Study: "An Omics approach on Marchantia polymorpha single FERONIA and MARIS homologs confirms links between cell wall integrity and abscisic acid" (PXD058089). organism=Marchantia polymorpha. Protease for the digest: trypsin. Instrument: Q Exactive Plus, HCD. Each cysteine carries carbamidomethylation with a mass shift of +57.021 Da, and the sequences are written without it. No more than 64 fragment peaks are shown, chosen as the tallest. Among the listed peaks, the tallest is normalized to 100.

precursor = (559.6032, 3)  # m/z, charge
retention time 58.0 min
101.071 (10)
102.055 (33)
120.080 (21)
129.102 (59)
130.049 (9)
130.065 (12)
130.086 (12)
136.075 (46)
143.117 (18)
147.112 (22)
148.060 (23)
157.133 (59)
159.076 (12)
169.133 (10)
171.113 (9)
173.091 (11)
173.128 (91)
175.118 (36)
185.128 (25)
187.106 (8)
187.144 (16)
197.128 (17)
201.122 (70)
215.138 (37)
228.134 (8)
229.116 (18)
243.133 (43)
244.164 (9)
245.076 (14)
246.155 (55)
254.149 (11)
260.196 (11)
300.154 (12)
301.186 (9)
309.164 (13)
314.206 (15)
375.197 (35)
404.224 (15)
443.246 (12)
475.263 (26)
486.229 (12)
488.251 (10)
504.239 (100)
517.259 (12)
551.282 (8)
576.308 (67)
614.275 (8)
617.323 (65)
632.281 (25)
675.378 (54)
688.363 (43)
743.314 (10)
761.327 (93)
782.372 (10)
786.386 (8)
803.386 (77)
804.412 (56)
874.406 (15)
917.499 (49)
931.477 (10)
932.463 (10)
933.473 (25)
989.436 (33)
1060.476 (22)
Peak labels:
175.118 → y1
246.155 → y2
375.197 → y3
504.239 → y4
617.323 → y5
309.164 → y5^2+
688.363 → y6
803.386 → y7
301.186 → b3
517.259 → b5
632.281 → b6
761.327 → b7
874.406 → b8
989.436 → b9
1060.476 → b10
486.229 → y4-18
614.275 → b6-18
743.314 → b7-18
300.154 → internal IDA
102.055 → immonium E
Top candidate: KATSEDEIDALEEAR
Conf.: near certain
Alternatives: nothing close
Chemical formula: C68H113N19O30; Error: -1.4 ppm; Matched intensity: 40%; Bonds covered: 11 of 14; Stretches of unproven order: K1-T3, S4-E5